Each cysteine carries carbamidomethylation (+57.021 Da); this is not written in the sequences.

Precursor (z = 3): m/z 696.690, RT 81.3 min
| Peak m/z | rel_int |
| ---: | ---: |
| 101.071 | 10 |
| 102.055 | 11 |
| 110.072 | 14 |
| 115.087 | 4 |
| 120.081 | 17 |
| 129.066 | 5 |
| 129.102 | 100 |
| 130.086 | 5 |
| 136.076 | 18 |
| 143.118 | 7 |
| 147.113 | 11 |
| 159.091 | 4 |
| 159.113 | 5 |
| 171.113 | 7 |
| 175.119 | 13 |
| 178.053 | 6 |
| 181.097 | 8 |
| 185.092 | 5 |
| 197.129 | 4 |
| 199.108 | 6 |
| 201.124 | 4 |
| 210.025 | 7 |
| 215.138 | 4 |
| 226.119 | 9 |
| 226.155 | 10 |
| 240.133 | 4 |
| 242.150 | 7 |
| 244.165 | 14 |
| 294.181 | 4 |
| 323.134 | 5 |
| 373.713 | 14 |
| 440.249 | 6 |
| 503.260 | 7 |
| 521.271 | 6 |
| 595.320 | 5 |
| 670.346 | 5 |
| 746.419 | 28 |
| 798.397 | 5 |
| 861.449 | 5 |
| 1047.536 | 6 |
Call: DDKPTLQLESVDPKNYPK via the M+1 peak - 80%; else DDKPTLQ(+0.98)LESVDPKNYPK - 5%
Either deamidation, or the instrument picked a heavier isotope.
Protein match: Interleukin-1 beta (IL1B, P01584)
Position in protein: 191-208
Observed mass: 2087.048 Da (M+1 peak)
What each peak is under the best match: 147.11 y1; 244.17 y2; 521.27 y4; 746.42 y6; 373.71 y6^2+; 861.45 y7; 1047.54 y9; 670.35 b6; 798.40 b7; 129.10 y1-H2O; 130.09 y1-NH3; 226.16 y2-H2O; 503.26 y4-H2O; 440.25 internal PTLQ; 101.07 imm Q; 102.06 imm E; 136.08 imm Y

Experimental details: Source organism: Homo sapiens. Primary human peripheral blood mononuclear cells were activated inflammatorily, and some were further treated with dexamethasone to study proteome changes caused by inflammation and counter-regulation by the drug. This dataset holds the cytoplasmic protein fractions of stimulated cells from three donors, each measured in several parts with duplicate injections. Sample details: material: peripheral blood mononuclear cells; treatment: inflammatory stimulation; extract: cytoplasmic protein fraction; method: Q Exactive, shotgun LC-MS/MS. The protein sample was treated with trypsin for digestion. Peptides were fragmented with HCD.